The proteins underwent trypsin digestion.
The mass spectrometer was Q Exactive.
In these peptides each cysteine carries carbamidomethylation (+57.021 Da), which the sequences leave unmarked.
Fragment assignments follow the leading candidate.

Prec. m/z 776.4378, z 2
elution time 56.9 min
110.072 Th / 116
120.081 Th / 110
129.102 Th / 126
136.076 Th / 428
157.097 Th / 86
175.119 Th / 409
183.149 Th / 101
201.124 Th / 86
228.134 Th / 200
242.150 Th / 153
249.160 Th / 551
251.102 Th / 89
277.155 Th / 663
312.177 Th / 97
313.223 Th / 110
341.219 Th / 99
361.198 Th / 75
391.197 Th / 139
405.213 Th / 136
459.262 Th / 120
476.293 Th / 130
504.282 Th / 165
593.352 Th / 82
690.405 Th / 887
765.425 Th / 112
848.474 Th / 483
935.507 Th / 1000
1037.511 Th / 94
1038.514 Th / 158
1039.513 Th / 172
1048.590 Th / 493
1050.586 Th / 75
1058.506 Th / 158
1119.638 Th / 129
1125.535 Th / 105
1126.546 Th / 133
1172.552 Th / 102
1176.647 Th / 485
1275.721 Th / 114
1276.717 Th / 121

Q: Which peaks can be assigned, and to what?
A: {"y1": 175.119, "y2": 312.177, "y5": 593.352, "y6": 690.405, "y8": 848.474, "y9": 935.507, "y10": 1048.590, "y12": 1176.647, "y13": 1275.721, "b2": 277.155, "b5": 504.282, "a2": 249.160, "internal VG-CO": 129.102, "internal VG": 157.097, "internal LS": 201.124, "internal VGA": 228.134, "internal GAL": 242.150, "internal VGAL": 341.219, "internal YVGA": 391.197, "imm H": 110.072, "imm Y": 136.076, "y13 M+1": 1276.717}

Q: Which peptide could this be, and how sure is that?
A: LYVGALSASPPALHR
Reliability: very high